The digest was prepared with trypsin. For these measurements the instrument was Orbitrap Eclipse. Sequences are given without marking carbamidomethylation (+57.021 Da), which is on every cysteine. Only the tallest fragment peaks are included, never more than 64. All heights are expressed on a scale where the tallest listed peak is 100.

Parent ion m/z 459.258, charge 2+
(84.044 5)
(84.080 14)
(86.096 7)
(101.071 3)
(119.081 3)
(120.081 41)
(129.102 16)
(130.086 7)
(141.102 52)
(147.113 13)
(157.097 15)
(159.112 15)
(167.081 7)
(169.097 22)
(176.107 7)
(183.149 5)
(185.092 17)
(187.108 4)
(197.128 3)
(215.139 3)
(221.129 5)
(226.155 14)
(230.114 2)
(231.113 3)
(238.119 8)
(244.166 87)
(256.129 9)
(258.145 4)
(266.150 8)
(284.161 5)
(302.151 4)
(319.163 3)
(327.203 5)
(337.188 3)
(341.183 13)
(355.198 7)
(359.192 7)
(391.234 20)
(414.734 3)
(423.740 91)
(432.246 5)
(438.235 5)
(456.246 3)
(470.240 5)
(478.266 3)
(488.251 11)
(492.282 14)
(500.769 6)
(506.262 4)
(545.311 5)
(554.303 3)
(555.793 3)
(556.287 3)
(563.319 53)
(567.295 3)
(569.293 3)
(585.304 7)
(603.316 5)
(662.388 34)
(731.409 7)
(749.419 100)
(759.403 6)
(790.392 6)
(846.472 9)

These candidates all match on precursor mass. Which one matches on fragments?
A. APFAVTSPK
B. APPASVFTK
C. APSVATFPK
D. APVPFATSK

Option: C; peptide: APSVATFPK.

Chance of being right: 0.99
Annotated peaks:
m/z 749.419: y7
m/z 423.740: y8++
m/z 244.166: y2
m/z 563.319: y5
m/z 141.102: a2
m/z 120.081: imm(F)
m/z 662.388: y6
m/z 169.097: b2
m/z 391.234: y3
m/z 185.092: internal PS
m/z 129.102: y1-H2O
m/z 157.097: internal PS-CO
m/z 159.112: internal SV-CO
m/z 492.282: y4
m/z 84.080: imm(K-NH3)
m/z 226.155: y2-H2O
m/z 147.113: y1
m/z 846.472: y8
m/z 256.129: b3
m/z 266.150: internal PSV-H2O
m/z 238.119: b3-H2O
m/z 167.081: internal PS-H2O
m/z 731.409: y7-H2O
m/z 130.086: y1-NH3
m/z 359.192: internal SVAT
m/z 355.198: b4
m/z 284.161: internal PSV
m/z 327.203: a4
m/z 545.311: y5-H2O
m/z 603.316: internal PSVATF
m/z 187.108: internal SV
m/z 258.145: internal SVA
m/z 414.734: y8-H2O++
m/z 456.246: internal PSVAT
m/z 337.188: b4-H2O